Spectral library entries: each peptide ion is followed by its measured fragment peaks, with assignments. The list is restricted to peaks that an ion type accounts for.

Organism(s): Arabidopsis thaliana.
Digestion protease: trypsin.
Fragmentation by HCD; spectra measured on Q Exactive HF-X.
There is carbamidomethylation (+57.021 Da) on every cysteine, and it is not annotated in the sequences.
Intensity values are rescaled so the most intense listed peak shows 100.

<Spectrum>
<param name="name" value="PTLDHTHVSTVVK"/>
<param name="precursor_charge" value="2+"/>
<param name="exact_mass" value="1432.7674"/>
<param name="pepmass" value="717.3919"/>
<x>110.07 129.10 130.09 147.11 171.11 181.10 199.11 228.17 246.18 294.18 345.25 401.69 427.22 451.23 485.74 494.75 504.29 533.33 536.26 545.27 564.28 585.80 594.80 632.40 647.31 668.86 708.39 769.46 802.38 870.51 901.45 1007.56 1071.52 1170.59</x>
<relInt>25 73 53 95 35 37 42 17 91 14 14 22 42 38 20 24 15 33 100 35 18 23 16 17 18 16 22 29 23 24 23 19 14 13</relInt>
<label>"imm(H)" "y(1)-H2O" "y(1)-NH3" "y(1)" "a(2)" "b(2)-H2O" "b(2)" "y(2)-H2O" "y(2)" "b(3)-H2O" "y(3)" "b(7)^2" "b(4)" "b(8)^2" "b(9)-H2O^2" "b(9)^2" "y(9)^2" "y(5)" "b(10)-H2O^2" "b(10)^2" "b(5)" "b(11)-H2O^2" "b(11)^2" "y(6)" "b(6)-H2O" "y(12)^2" "precursor-H2O^2" "y(7)" "b(7)" "y(8)" "b(8)" "y(9)" "b(10)-H2O" "b(11)-H2O"</label>
</Spectrum>
Estimated confidence: very strong, 99%